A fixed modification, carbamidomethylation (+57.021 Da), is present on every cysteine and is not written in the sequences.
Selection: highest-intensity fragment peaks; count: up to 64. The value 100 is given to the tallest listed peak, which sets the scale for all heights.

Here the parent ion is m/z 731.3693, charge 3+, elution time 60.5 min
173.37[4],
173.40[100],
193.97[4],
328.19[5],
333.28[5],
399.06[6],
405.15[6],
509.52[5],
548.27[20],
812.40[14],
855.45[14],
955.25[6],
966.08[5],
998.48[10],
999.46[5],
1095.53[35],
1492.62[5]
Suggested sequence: LVDVGLEELEPWFDDLFR (probable)
Modified residues: none | Monoisotopic mass: 2191.0837 Da | Intensity explained: 40% | Cleavages seen: 5 of 17 | Taxon: Ferrimicrobium acidiphilum | Order not shown by the fragments: L1-D3, V4-E8, L9-E10, F13-R18
Assignments:
- y6, 812.40
- y7, 998.48
- y8, 1095.53
- y8 2+, 548.27
- b3, 328.19
- b8, 855.45

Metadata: Source species: Ferrimicrobium acidiphilum DSM 19497. Sample conditions: run type: fraction series; strain: DSM 19497; material: cells; fraction: basic reverse phase fraction 02. The protein sample was treated with trypsin for digestion. Which instrument and fragmentation? Orbitrap Fusion and HCD.